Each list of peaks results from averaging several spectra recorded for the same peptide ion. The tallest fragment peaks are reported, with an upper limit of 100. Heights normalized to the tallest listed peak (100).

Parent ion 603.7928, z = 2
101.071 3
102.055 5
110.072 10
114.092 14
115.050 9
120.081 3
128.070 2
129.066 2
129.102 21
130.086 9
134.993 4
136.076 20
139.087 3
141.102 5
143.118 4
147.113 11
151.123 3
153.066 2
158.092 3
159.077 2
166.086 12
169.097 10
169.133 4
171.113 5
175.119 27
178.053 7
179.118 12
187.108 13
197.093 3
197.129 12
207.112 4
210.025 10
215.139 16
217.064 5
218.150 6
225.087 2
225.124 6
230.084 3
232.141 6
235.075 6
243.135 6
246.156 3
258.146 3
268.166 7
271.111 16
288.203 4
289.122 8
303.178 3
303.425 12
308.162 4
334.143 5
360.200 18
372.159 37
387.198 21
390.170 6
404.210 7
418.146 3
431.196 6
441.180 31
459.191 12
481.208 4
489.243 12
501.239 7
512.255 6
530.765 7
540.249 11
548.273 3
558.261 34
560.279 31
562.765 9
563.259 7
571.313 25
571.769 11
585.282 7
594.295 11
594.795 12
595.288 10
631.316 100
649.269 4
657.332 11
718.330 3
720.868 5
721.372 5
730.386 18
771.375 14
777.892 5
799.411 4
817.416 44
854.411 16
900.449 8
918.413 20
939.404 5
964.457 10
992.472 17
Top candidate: ELM(ox)SVAAEGQR (99%)
Mods: oxidation on M3
Calculated monoisotopic mass: 1205.5710 Da
Explained intensity: 45%
From protein: Sugar fermentation stimulation protein A (sfsA, P0A823)
Location: 163-173
Species: Escherichia coli
Peak labels:
101.071,imm Q
102.055,a1
143.118,int. VA-CO
158.092,y1-NH3
169.097,int. SV-H2O
171.113,int. VA
175.119,y1
187.108,int. SV
215.139,a2
217.064,int. M(ox)S-H2O
225.124,b2-H2O
235.075,int. M(ox)S
243.135,b2
258.146,int. SVA
303.178,y2
334.143,int. M(ox)SV
360.200,y3
372.159,b3-H2O
390.170,b3
459.191,b4-H2O
489.243,y4
558.261,b5-H2O
560.279,y5
631.316,y6
730.386,y7
799.411,y8-H2O
817.416,y8
900.449,y9-CH4SO
964.457,y9

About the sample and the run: Sample: Escherichia coli. Precursors were fragmented using HCD.